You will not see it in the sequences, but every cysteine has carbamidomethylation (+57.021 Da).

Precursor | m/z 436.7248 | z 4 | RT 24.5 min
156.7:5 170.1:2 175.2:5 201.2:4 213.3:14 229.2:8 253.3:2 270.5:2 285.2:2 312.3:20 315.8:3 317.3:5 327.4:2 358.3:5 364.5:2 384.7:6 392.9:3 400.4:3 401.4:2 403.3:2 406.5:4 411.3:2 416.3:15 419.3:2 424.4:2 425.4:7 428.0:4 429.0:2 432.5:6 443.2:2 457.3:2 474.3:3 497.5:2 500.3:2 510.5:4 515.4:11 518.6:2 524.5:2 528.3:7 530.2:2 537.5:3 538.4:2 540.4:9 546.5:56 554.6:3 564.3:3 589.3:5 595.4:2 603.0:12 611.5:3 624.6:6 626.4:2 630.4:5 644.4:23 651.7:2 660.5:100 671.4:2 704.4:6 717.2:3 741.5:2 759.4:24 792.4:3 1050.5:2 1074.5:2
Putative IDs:
1. LREEYREDIDIHR (very strong, 99%)
Theoretical neutral mass: 1742.8700 Da
Precursor error: +0.1 ppm
Bond coverage: 7 of 12
Precursor neutral mass: 1742.870 Da
What each peak is:
m/z 660.5: b10++
m/z 546.5: b8++
m/z 312.3: y2
m/z 213.3: y3++
m/z 603.0: b9++
m/z 540.4: y4
m/z 425.4: y3
m/z 528.3: b4
m/z 384.7: y6++
m/z 175.2: y1
m/z 156.7: y2++
m/z 500.3: a4

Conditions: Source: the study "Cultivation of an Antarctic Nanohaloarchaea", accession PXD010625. Proteolysis: trypsin. The instrument used was Orbitrap Fusion Lumos. Fragments were measured at unit resolution, so match them within 0.5 m/z.